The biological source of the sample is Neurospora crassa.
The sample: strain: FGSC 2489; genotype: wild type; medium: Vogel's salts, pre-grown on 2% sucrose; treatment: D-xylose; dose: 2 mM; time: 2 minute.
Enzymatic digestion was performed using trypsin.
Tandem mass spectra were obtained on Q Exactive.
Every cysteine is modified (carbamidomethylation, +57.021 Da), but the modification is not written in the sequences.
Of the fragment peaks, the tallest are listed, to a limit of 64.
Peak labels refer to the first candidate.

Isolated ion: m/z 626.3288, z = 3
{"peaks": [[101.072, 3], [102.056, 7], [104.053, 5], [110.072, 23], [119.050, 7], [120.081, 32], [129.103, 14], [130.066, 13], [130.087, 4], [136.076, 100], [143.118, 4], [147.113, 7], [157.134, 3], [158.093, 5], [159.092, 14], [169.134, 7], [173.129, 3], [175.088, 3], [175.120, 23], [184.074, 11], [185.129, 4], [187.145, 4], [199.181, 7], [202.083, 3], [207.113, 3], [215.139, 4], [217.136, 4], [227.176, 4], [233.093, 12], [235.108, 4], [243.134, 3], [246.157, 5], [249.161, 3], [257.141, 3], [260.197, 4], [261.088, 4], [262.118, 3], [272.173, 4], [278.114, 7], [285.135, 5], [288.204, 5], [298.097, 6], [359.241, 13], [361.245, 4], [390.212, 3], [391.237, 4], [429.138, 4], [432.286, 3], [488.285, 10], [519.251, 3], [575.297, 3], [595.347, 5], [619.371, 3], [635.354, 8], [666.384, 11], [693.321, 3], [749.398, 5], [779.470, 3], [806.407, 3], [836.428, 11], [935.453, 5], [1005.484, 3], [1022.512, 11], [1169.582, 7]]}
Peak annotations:
y1 +K: 147.11
y2 +L: 260.20
y3 +T: 361.25
y4 +A: 432.29
y5 +Y: 595.35
y6 +A: 666.38
y7 +L: 779.47
b3 +GGF: 262.12
b4 +K: 390.21
b7 +DTS: 693.32
b8 +L: 806.41
b9 +E: 935.45
y1-H2O: 129.10
y1-NH3: 130.09
imm(E): 102.06
imm(F): 120.08
imm(Y): 136.08
Top candidate: GGFKDTSLEYLAYATLK, 99%
Mods: none | Formula: C87H133N19O27 | Precursor mass error: +1.5 ppm | Matched intensity: 41% | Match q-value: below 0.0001